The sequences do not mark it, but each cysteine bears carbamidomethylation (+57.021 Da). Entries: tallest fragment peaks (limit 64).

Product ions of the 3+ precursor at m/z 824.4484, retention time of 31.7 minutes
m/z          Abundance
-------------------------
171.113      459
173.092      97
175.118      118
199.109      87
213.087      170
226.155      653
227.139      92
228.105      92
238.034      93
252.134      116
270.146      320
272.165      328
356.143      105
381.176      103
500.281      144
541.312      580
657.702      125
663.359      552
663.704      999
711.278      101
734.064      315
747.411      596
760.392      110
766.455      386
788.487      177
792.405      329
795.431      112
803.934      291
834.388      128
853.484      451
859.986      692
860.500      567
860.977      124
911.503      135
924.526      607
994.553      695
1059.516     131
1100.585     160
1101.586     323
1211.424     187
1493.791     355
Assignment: VATPDPATPKPASTNVASPKPATPR (99%)
PTMs: none
Chemical formula: C108H179N31O35
Intensity explained: 64%
Protein: FHA domain-containing protein (DPMN_065973, A0A9D3YWY0)
Residues: 395-419
Organism: Dreissena polymorpha
Fragment matches: y(1) at 175.118 | y(5) at 541.312 | y(7) at 766.455 | y(8) at 853.484 | y(9) at 924.526 | y(13)++ at 663.359 | y(15) at 1493.791 | y(15)++ at 747.411 | y(17)++ at 859.986 | y(20)++ at 994.553 | y(22)+++ at 734.064 | b(2) at 171.113 | b(3) at 272.165 | b(23)++ at 1100.585 | internal-AT at 173.092 | internal-TP at 199.109 | internal-PD at 213.087 | internal-PK at 226.155 | internal-ATP-H2O at 252.134 | internal-ATP at 270.146 | internal-PDPA at 381.176

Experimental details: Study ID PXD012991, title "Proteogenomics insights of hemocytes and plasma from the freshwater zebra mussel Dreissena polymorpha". Sample: Dreissena polymorpha. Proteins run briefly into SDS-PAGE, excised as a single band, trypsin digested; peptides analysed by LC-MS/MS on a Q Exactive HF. The peptides come from proteins digested with trypsin.